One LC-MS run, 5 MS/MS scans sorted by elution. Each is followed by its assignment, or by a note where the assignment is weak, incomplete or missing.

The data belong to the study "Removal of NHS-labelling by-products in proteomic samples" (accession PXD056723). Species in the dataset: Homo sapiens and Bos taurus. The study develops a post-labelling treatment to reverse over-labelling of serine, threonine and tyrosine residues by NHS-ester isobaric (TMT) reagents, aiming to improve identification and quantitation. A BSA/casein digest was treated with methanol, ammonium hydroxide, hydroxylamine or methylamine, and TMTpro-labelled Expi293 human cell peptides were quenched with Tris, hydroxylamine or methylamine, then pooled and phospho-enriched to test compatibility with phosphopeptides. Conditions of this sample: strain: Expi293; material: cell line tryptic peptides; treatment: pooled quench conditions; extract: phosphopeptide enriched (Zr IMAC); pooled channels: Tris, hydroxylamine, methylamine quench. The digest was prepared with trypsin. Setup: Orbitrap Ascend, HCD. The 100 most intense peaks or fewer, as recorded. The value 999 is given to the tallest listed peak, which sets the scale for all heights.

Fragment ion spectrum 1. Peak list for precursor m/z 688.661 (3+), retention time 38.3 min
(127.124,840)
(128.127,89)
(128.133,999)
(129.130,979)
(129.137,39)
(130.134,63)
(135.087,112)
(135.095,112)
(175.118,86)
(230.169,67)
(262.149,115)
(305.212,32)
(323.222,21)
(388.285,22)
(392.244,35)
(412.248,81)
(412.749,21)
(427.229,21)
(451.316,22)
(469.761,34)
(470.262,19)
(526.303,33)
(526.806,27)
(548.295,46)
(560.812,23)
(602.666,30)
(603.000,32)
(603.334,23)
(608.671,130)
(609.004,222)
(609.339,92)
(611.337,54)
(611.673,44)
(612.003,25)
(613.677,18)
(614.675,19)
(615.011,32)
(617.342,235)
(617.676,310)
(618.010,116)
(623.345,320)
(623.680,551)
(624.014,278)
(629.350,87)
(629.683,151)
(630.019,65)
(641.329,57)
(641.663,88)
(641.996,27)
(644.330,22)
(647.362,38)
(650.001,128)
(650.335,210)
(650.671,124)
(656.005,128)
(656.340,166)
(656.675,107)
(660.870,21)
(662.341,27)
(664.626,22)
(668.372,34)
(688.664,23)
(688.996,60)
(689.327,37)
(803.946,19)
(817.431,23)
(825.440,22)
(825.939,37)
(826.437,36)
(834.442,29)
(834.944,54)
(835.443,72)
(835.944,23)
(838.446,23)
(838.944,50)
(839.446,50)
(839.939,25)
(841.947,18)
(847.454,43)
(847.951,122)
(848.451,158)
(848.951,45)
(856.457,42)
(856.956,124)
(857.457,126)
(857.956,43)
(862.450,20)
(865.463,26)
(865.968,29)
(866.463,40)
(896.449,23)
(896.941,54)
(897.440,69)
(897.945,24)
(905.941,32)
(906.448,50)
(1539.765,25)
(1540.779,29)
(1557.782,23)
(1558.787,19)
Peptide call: [TMTpro]-SSS[Phospho]VTS[Phospho]IDK[TMTpro]ESR
Estimated confidence: 0.40
Other contenders: [TMTpro]-SS[Phospho]SVTS[Phospho]IDK[TMTpro]ESR [0.35]; [TMTpro]-SS[Phospho]SVT[Phospho]SIDK[TMTpro]ESR [0.05]
Fragment annotation (best match):
- tag reporter, 127.12
- tag reporter, 128.13
- tag reporter, 128.13
- tag reporter, 129.13
- tag reporter, 129.14
- tag reporter, 130.13
- y1, 175.12
- y2, 262.15
- intact tag, 305.21
- b1, 392.24
- y4^2, 412.25
- y4^2 M+1, 412.75
- y5^2, 469.76
- y5^2 M+1, 470.26
- y6^2, 526.30
- y6^2 M+1, 526.81
- b3-H3PO4, 548.30
- y7-H3PO4^2, 560.81
- y8-H3PO4^2, 611.34
- b4-H3PO4, 647.36
- precursor-H3PO4^3, 656.01
- precursor-H3PO4^3 M+1, 656.34
- precursor-H3PO4^3 M+2, 656.68
- y9-H3PO4^2, 660.87
- precursor^3, 688.66
- b11-H3PO4^2, 896.45

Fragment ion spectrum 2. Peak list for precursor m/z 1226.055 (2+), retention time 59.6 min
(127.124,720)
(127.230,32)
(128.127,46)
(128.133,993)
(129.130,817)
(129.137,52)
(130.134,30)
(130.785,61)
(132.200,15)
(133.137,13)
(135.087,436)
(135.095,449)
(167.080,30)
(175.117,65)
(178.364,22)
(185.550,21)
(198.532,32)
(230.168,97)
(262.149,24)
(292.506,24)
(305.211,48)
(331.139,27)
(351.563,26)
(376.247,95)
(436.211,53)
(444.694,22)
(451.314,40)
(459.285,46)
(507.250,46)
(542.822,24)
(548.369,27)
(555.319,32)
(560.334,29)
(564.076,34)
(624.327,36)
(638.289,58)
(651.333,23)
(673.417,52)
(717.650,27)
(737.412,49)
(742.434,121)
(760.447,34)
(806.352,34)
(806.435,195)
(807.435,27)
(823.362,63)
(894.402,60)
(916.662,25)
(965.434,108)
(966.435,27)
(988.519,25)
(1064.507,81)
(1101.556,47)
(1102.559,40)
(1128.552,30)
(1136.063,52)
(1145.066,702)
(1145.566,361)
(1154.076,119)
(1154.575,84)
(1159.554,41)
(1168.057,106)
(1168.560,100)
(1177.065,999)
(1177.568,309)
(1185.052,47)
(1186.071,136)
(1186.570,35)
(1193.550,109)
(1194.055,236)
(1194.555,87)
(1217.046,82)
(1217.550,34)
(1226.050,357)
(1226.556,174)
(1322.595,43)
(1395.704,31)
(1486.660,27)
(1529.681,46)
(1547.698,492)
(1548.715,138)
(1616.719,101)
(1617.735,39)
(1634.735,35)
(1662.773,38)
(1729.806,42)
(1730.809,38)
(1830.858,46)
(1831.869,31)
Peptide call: [TMTpro]-AM[Oxidation]TLS[Phospho]PQEEVAAGQMASSSR
Estimated confidence: 0.99
Other contenders: none
Fragment annotation:
- tag reporter, 127.12
- tag reporter, 128.13
- tag reporter, 128.13
- tag reporter, 129.13
- tag reporter, 129.14
- tag reporter, 130.13
- tag reporter, 133.14
- y1, 175.12
- y2, 262.15
- intact tag, 305.21
- internal QMA, 331.14
- b1, 376.25
- y4, 436.21
- b2-CH4SO, 459.29
- y5, 507.25
- b3-CH4SO, 560.33
- b3, 624.33
- y6, 638.29
- b4-CH4SO, 673.42
- b4, 737.41
- y8-NH3, 806.35
- b5-H3PO4, 806.44
- b5-H3PO4 M+1, 807.44
- y8, 823.36
- y9, 894.40
- y10, 965.43
- y10 M+1, 966.44
- y11, 1064.51
- precursor-H3PO4^2, 1177.07
- precursor-H3PO4^2 M+1, 1177.57
- y12, 1193.55
- precursor-CH4SO^2, 1194.06
- b8-CH4SO, 1194.56
- precursor-H2O^2, 1217.05
- precursor-H2O^2 M+1, 1217.55
- precursor^2, 1226.05
- precursor^2 M+1, 1226.56
- y13, 1322.60
- b10, 1486.66
- y15-H2O, 1529.68
- y15, 1547.70
- y15 M+1, 1548.72
- y16-H3PO4, 1616.72
- y16-H3PO4 M+1, 1617.74
- y17-H3PO4, 1729.81
- y17-H3PO4 M+1, 1730.81
- y18-H3PO4, 1830.86
- y18-H3PO4 M+1, 1831.87

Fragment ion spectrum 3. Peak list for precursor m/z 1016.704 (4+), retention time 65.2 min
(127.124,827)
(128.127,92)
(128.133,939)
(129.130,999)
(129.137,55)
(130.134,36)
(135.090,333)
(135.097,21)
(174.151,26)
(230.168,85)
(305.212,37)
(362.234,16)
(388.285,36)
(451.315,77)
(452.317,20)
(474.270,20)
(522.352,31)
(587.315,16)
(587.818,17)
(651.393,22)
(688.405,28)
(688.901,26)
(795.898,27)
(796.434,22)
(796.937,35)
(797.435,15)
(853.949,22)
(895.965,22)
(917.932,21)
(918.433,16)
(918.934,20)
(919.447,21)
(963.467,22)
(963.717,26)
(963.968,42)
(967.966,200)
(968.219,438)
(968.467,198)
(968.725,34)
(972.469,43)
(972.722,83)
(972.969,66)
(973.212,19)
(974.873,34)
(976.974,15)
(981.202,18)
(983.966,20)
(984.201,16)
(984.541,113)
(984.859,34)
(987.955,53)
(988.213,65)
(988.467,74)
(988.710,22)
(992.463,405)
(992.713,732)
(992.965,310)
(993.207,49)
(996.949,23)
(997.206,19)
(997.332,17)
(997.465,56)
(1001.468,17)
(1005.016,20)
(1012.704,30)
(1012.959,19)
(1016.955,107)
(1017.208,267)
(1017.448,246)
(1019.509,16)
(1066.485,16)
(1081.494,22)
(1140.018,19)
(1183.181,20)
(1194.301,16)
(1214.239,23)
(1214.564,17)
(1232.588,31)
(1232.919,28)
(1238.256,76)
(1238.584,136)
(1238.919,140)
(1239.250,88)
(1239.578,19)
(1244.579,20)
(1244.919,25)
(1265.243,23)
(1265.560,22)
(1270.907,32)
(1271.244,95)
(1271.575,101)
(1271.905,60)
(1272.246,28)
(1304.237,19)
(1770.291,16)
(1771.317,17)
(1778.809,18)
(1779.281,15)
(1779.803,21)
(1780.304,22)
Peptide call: [TMTpro]-GLMAGGRPEGQYS[Phospho]EDEDT[Phospho]DTDEYK[TMTpro]EAK[TMTpro]
Estimated confidence: 0.85
Other contenders: none
Fragment annotation:
- tag reporter, 127.12
- tag reporter, 128.13
- tag reporter, 128.13
- tag reporter, 129.13
- tag reporter, 129.14
- tag reporter, 130.13
- intact tag, 305.21
- b1, 362.23
- y1, 451.32
- y1 M+1, 452.32
- b7^2, 474.27
- y2, 522.35
- b9^2, 587.32
- b9^2 M+1, 587.82
- y3, 651.39
- y6^2, 688.41
- y6^2 M+1, 688.90
- b13-H3PO4^2, 795.90
- y8^2, 796.43
- y8^2 M+1, 796.94
- y8^2 M+2, 797.44
- y9^2, 853.95
- b15-H3PO4^2, 917.93
- b15-H3PO4^2 M+1, 918.43
- b15-H3PO4^2 M+2, 918.93
- y12^2, 1066.49

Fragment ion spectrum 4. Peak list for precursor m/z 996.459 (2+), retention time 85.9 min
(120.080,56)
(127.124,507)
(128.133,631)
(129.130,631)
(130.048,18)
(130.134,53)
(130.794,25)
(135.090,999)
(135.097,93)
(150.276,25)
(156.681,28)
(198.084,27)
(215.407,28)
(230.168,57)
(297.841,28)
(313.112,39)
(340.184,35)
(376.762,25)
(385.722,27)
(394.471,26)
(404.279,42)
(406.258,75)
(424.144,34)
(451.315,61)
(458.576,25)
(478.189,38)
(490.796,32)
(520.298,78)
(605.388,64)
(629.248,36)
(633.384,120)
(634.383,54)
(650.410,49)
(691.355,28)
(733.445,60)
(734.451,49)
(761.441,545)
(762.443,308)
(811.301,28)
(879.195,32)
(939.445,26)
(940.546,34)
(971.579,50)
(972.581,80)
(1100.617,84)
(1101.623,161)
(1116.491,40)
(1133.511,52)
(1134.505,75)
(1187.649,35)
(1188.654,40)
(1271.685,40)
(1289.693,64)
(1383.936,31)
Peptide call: [TMTpro]-TNLQPLESTQS[Phospho]QDF
Estimated confidence: 0.85
Other contenders: [TMTpro]-TNLQPLEST[Phospho]QSQDF [0.10]
Fragment annotation (best match):
- immonium F, 120.08
- tag reporter, 127.12
- tag reporter, 128.13
- tag reporter, 129.13
- tag reporter, 130.13
- internal PLE, 340.18
- b1, 406.26
- y4-H3PO4, 478.19
- b2, 520.30
- a3, 605.39
- b3, 633.38
- b3 M+1, 634.38
- a4, 733.45
- a4 M+1, 734.45
- b4, 761.44
- b4 M+1, 762.44
- b6, 971.58
- b7, 1100.62
- y10-H3PO4, 1133.51
- b8, 1187.65
- b8 M+1, 1188.65

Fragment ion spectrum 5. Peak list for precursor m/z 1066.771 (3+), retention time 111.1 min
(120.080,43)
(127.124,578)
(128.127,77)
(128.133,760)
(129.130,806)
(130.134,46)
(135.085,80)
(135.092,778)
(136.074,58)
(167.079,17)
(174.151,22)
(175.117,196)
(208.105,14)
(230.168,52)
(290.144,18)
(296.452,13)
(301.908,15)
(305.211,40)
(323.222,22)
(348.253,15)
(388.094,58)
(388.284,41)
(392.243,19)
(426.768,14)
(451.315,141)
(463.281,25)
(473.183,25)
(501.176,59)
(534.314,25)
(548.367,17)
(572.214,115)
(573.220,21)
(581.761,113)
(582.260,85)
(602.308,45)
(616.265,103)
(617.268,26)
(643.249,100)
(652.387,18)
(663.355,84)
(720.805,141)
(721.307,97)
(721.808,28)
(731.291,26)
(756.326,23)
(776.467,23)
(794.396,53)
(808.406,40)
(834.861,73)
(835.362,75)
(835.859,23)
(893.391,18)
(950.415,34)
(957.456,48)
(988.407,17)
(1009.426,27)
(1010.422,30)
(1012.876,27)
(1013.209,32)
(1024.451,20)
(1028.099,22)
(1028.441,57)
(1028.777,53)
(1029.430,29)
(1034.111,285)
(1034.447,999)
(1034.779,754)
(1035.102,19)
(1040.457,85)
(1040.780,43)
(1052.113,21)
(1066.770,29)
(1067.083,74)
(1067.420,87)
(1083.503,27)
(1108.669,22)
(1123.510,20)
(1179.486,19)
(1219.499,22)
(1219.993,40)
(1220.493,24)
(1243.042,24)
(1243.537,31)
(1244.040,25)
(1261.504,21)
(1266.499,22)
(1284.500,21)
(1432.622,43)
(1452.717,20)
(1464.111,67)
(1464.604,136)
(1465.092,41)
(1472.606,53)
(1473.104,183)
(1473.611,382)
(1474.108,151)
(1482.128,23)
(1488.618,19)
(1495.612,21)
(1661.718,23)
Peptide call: [TMTpro]-SAAEMYGS[Phospho]SFDLDYDFQRDYYDR
Estimated confidence: 0.90
Other contenders: [TMTpro]-SAAEMYGSS[Phospho]FDLDYDFQRDYYDR [0.10]
Fragment annotation (best match):
- immonium F, 120.08
- tag reporter, 127.12
- tag reporter, 128.13
- tag reporter, 128.13
- tag reporter, 129.13
- tag reporter, 130.13
- immonium Y, 136.07
- y1, 175.12
- y2, 290.14
- intact tag, 305.21
- b1, 392.24
- b2, 463.28
- b3, 534.31
- y8^2, 581.76
- y8^2 M+1, 582.26
- y4, 616.27
- y4 M+1, 617.27
- b4, 663.36
- y10^2, 720.81
- y10^2 M+1, 721.31
- y10^2 M+2, 721.81
- y5, 731.29
- b5, 794.40
- y12^2, 834.86
- y12^2 M+1, 835.36
- y12^2 M+2, 835.86
- b6, 957.46
- y15^2, 1009.43
- precursor-H3PO4^3, 1034.11
- precursor-H3PO4^3 M+1, 1034.45
- precursor-H3PO4^3 M+2, 1034.78
- precursor^3, 1066.77
- b8-H3PO4, 1083.50
- y19-H3PO4^2, 1219.50
- y19-H3PO4^2 M+1, 1219.99
- y19-H3PO4^2 M+2, 1220.49
- b19-H3PO4^2, 1243.04
- b19-H3PO4^2 M+1, 1243.54
- b19-H3PO4^2 M+2, 1244.04
- b11-H3PO4, 1432.62